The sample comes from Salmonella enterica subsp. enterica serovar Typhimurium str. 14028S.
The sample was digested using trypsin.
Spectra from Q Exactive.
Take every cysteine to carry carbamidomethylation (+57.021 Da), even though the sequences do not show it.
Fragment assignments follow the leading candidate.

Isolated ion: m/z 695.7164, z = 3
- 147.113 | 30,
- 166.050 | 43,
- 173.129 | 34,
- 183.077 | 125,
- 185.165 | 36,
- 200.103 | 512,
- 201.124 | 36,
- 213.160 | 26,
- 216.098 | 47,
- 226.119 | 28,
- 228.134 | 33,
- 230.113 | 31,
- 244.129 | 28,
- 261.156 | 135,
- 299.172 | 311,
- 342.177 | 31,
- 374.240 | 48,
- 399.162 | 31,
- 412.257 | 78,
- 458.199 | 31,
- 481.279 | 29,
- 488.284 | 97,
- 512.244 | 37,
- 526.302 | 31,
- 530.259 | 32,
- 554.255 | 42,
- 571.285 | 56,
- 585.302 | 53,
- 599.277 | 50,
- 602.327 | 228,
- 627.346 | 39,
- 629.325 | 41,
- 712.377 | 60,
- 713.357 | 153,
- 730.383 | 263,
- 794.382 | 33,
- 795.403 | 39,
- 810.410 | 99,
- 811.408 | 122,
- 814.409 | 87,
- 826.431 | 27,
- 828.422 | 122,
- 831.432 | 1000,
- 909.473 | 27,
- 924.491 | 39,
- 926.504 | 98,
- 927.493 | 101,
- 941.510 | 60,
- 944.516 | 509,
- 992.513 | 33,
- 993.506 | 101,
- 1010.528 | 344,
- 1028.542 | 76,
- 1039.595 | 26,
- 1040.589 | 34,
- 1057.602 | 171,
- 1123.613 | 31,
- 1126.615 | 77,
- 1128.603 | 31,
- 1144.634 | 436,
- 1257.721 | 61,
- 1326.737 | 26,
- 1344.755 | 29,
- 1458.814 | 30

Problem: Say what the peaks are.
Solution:
- y1, 147.113
- y2, 261.156
- y3, 374.240
- y4, 488.284
- y5, 602.327
- y6, 730.383
- y7, 831.432
- y8, 944.516
- y9, 1057.602
- y10, 1144.634
- y11, 1257.721
- y12, 1344.755
- b2, 200.103
- b3, 299.172
- b4, 412.257
- b5, 526.302
- b6, 627.346
- b8, 828.422
- b9, 941.510
- b10, 1028.542
- y2-17, 244.129
- y5-17, 585.302
- y6-17, 713.357
- y7-17, 814.409
- y8-18, 926.504
- y8-17, 927.493
- y9-18, 1039.595
- y10-18, 1126.615
- y12-18, 1326.737
- b2-17, 183.077
- b8-18, 810.410
- b10-18, 1010.528
- b11-18, 1123.613
- internal SL-28, 173.129
- internal VI-28, 185.165
- internal SL, 201.124
- internal VI, 213.160
- internal NT, 216.098
- internal QV, 228.134
- internal TQ, 230.113
- internal NNL, 342.177
- internal TQNN, 458.199

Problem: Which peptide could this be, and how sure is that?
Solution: AQVINTNSLSLLTQNNLNK
P(correct): 99%

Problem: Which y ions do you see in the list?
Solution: y1, y2, y3, y4, y5, y6, y7, y8, y9, y10, y11 and y12.